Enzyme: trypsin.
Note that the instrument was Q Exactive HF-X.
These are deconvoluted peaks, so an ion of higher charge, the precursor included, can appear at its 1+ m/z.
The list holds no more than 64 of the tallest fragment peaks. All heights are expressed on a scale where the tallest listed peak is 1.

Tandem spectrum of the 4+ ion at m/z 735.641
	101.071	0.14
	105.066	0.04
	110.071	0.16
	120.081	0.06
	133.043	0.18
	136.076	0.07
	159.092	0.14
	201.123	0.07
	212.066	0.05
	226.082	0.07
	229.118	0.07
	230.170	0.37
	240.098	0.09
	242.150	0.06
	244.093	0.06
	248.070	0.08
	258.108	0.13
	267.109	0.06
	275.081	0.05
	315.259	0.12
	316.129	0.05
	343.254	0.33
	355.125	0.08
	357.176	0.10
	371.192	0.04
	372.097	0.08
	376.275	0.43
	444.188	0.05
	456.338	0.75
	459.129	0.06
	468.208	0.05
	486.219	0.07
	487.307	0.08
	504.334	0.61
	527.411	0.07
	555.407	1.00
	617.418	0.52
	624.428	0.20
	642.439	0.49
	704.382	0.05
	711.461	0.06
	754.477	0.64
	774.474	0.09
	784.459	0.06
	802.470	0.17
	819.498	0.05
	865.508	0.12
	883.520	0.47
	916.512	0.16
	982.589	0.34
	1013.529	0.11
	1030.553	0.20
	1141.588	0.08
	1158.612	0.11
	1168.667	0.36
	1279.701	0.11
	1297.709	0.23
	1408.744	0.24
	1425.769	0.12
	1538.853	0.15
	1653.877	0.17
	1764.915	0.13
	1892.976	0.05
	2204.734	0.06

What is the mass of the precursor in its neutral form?
2938.535 Da, from (m/z − 1.00728) × 4.

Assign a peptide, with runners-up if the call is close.
1. [TMT6plex]-ILVSC[Carbamidomethyl]NNQQDLQEWVEHLQK[TMT6plex] | 99%

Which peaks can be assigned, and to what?
376.275 y(1) | 504.334 y(2) | 617.418 y(3) | 754.477 y(4) | 883.520 y(5) | 982.589 y(6) | 1168.667 y(7) | 1297.709 y(8) | 1425.769 y(9) | 1538.853 y(10) | 1653.877 y(11) | 343.254 b(1) | 456.338 b(2) | 555.407 b(3) | 642.439 b(4) | 802.470 b(5) | 916.512 b(6) | 1030.553 b(7) | 1158.612 b(8) | 487.307 y(2)-NH3 | 865.508 y(5)-H2O | 1279.701 y(8)-H2O | 1408.744 y(9)-NH3 | 704.382 y(9)-H2O(2+) | 1764.915 y(12)-NH3 | 1892.976 y(13)-NH3 | 624.428 b(4)-H2O | 784.459 b(5)-H2O | 1013.529 b(7)-NH3 | 1141.588 b(8)-NH3 | 315.259 a(1) | 527.411 a(3) | 774.474 a(5) | 201.123 int DL-CO | 229.118 int DL | 240.098 int QE-H2O | 242.150 int LQ | 244.093 int QD | 248.070 int SC[Carbamidomethyl] | 258.108 int QE | 267.109 int EH | 275.081 int C[Carbamidomethyl]N | 316.129 int EW | 357.176 int QDL | 371.192 int LQE | 444.188 int QEW | 486.219 int DLQE | 101.071 imm Q | 110.071 imm H | 133.043 imm C(cam) | 159.092 imm W | 230.170 whole tag

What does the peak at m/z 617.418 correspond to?
m/z 617.418 is assigned as y(3), that is, the last 3 residues (LQK), charge 1+.

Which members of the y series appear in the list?
y1, y2, y3, y4, y5, y6, y7, y8, y9, y10 and y11.

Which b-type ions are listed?
b1, b2, b3, b4, b5, b6, b7 and b8.

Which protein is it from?
Rho guanine nucleotide exchange factor 7 (ARHGEF7, Q14155), residues 556 to 575.